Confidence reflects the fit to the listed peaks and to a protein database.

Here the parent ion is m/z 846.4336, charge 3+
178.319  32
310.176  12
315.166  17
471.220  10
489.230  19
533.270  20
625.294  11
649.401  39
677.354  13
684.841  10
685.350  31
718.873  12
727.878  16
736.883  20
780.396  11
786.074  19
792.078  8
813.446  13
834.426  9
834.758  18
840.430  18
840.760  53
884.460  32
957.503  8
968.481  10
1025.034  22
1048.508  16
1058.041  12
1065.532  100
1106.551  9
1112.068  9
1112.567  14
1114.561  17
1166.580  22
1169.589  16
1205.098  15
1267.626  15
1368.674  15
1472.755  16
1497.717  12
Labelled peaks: [(310.176, "y2 +KY"), (625.294, "y5 +SNN"), (968.481, "y8 +SKQ"), (1065.532, "y9 +P"), (533.270, "y9 2+"), (1166.580, "y10 +T"), (1267.626, "y11 +T"), (1368.674, "y12 +T"), (684.841, "y12 2+"), (1497.717, "y13 +E"), (1025.034, "y19 2+"), (1112.068, "y21 2+ +SS"), (1169.589, "y22 2+ +D"), (1205.098, "y23 2+ +A"), (315.166, "b3 +KAD"), (489.230, "b5 +SS"), (685.350, "b7 +PV"), (813.446, "b8 +K"), (1472.755, "b15"), (736.883, "b15 2+"), (1114.561, "b22 2+"), (1048.508, "y9-NH3"), (471.220, "b5-H2O"), (677.354, "b14-H2O 2+"), (727.878, "b15-H2O 2+"), (884.460, "b18-NH3 2+"), (840.430, "parent-H2O 3+"), (840.760, "parent-NH3 3+"), (1112.567, "y21 2+ isotope")]
Peptide matches:
  KADSSPVKAGVETTTPSKQSNNKY	secure, 99%
Molecular formula: C107H177N31O40
Theoretical neutral mass: 2536.2769 Da
Bond coverage: 14 of 23
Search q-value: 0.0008
Precursor neutral mass: 2536.279 Da
Residues the ladder does not order: P6-V7, A9-V11, S17-Q19, S20-N22, K23-Y24

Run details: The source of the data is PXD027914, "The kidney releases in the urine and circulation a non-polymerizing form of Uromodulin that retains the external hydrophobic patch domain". Organism(s): Homo sapiens. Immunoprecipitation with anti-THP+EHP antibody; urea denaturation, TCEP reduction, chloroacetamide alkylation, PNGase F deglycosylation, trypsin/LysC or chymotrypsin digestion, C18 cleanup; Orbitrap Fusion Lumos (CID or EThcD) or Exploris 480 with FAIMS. Recorded for this sample: method: Orbitrap Fusion Lumos, chymotrypsin digest, EThcD. The digesting enzyme was chymotrypsin. The fragments were produced by HCD.